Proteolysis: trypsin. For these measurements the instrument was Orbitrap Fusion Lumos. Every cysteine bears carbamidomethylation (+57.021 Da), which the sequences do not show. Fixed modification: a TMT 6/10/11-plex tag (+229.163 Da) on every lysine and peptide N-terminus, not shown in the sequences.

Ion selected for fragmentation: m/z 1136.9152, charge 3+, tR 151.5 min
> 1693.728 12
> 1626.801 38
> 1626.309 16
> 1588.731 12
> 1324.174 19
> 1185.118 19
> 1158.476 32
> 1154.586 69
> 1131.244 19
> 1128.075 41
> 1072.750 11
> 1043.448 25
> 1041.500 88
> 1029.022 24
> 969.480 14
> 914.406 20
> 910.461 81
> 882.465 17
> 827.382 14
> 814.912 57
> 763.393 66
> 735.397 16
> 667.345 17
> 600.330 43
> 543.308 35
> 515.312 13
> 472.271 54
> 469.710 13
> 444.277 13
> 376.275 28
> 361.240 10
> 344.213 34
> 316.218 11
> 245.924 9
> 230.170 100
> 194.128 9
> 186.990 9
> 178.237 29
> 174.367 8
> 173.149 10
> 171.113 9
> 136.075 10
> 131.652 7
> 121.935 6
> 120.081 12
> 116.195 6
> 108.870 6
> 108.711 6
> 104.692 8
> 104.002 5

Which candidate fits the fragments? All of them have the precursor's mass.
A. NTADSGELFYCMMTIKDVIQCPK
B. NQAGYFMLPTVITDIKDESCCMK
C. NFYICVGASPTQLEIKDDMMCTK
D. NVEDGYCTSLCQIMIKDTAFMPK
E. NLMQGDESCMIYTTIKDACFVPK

Selected: B, NQAGYFMLPTVITDIKDESCCMK. Matching b and y ions: 2 for A, 17 for B, 4 for C, 2 for D and 2 for E.

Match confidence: firm, 99%
Peak labels:
230.170  intact tag
1041.500  b7
910.461  b6
1154.586  b8
763.393  b5
814.912  y9++
472.271  b2
600.330  b4
1128.075  y15++
543.308  b3
344.213  b1
1158.476  y7
376.275  y1
1043.448  y6
1029.022  y13++
914.406  y5
1131.244  prec-NH3+++
667.345  y3
882.465  a6
735.397  a5
827.382  y4
444.277  a2
515.312  a3
120.081  immonium F
316.218  a1
136.075  immonium Y